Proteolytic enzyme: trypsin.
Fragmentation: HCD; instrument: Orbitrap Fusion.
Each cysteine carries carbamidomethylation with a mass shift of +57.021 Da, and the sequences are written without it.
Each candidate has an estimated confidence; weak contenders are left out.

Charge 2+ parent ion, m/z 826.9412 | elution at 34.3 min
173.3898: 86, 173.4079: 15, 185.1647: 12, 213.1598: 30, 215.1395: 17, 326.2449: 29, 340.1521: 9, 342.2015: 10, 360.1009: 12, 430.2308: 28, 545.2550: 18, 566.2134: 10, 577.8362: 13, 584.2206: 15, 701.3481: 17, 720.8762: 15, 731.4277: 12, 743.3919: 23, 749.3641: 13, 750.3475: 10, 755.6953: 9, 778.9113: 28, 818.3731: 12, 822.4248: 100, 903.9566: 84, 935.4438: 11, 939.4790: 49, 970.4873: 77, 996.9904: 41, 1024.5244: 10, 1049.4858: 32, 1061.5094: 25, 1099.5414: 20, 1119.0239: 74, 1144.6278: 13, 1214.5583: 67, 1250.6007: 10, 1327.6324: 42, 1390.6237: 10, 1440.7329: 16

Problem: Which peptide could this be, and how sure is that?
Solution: VLLLDEPTAGVDPEGK
Conf.: firm

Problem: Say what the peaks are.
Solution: 185.1647 is a2, 213.1598 is b2, 326.2449 is b3, 342.2015 is LLD internal, 430.2308 is y4, 545.2550 is y5, 701.3481 is y7, 720.8762 is y14^2, 970.4873 is y10, 1099.5414 is y11, 1214.5583 is y12, 1327.6324 is y13, 1440.7329 is y14

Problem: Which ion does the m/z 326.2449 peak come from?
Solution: The ion at m/z 326.2449 is b3, corresponding to the first 3 residues (VLL), charge 1+.